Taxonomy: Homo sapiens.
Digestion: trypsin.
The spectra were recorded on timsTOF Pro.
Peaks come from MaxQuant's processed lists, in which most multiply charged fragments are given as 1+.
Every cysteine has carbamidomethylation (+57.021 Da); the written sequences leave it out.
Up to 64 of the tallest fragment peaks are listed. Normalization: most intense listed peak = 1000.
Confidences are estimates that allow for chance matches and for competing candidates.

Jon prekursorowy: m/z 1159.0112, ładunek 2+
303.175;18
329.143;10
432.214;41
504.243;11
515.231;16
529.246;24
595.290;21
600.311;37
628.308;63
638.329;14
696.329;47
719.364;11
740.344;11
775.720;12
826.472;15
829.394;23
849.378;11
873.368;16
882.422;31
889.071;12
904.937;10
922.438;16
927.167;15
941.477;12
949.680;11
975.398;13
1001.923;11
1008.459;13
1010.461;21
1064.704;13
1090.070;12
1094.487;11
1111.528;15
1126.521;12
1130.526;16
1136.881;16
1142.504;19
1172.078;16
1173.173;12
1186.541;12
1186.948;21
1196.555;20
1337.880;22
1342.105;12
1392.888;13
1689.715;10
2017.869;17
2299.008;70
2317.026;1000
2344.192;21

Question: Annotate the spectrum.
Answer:
303.18 → y2+
432.21 → y3+
529.25 → b4+
595.29 → y4+
600.31 → a5+
628.31 → b5+
696.33 → y5+
882.42 → y6+
1010.46 → y7+
1689.72 → y13+
2017.87 → y16+
2317.03 → precursor+

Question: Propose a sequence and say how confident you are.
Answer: WINDVEDSYGQQWTYEQR (firm)

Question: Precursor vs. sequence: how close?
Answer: The deviation from the calculated m/z of 1159.0114 is -0.2 ppm.

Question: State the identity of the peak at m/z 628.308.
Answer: You are looking at b5+ at m/z 628.308, which corresponds to the first 5 residues (WINDV), charge 1+.